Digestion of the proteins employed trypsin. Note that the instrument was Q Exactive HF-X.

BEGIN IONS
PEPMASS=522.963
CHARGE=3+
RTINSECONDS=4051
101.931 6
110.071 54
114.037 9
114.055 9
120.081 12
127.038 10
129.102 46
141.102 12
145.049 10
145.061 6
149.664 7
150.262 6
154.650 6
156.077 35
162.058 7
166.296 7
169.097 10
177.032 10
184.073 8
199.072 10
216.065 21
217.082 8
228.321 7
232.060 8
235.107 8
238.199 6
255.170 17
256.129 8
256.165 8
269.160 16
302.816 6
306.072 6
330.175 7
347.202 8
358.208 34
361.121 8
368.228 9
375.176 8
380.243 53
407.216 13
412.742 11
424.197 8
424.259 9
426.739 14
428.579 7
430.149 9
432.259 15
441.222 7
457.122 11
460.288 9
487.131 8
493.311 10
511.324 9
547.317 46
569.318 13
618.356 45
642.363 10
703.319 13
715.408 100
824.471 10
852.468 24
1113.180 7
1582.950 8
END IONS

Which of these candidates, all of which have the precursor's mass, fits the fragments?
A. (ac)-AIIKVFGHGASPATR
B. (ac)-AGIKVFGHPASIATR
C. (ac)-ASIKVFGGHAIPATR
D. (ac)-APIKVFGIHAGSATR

The peptide is (ac)-AGIKVFGHPASIATR (B). Matched b and y ions: 3 for A, 12 for B, 2 for C and 2 for D.

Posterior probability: 0.98
Marked peaks:
| m/z | ion |
|---|---|
| 347.20 | y3 |
| 460.29 | y4 |
| 547.32 | y5 |
| 618.36 | y6 |
| 642.36 | y12(2+) |
| 428.58 | y12(3+) |
| 114.06 | b1 |
| 511.32 | b5 |
| 256.17 | b5(2+) |
| 715.41 | b7 |
| 358.21 | b7(2+) |
| 852.47 | b8 |
| 426.74 | b8(2+) |
| 330.18 | y3-17 |
| 569.32 | y11-18(2+) |
| 493.31 | b5-18 |
| 824.47 | a8 |
| 141.10 | internal PA-28 |
| 169.10 | internal PA |
| 256.13 | internal PAS |
| 432.26 | internal KVFG |
| 441.22 | internal VFGH |
| 110.07 | imm. H |
| 120.08 | imm. F |